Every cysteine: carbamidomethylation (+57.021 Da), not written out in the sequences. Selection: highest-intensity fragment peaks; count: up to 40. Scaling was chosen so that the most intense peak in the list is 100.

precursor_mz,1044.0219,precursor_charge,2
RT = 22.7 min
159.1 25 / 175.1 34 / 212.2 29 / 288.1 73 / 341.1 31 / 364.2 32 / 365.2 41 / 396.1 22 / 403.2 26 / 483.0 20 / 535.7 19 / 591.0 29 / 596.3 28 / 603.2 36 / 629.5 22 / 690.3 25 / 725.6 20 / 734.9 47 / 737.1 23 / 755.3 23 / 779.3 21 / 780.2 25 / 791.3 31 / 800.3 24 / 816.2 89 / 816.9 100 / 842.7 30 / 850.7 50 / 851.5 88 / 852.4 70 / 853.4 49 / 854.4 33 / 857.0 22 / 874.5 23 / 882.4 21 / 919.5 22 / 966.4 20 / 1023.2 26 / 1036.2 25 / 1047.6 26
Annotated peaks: 159.1 [b2], 175.1 [y1], 288.1 [y2], 403.2 [y3], 603.2 [y5], 690.3 [y6], 780.2 [b8-H2O], 791.3 [y7], 850.7 [y15(2+)], 919.5 [y8], 1047.6 [y9]
Proposed sequence: SAIDPNSLNQQQTSSIDLR
P(correct): 99%
Modified residues: none; Elemental formula: C85H143N27O34; Theoretical neutral mass: 2086.0291 Da; Intensity explained: 27%; Cleavages seen: 10 of 18; Measured neutral mass: 2086.029 Da; Order not fixed by the main ion series: S1-A2, I3-D4, P5-Q10, S15-I16

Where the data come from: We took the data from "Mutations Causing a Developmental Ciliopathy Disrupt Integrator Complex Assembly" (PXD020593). The study's record names Drosophila melanogaster and Homo sapiens. Proteins were subjected to digestion with trypsin. Data acquired on Orbitrap Fusion. Fragment masses are of low resolution, good to about 0.5 m/z.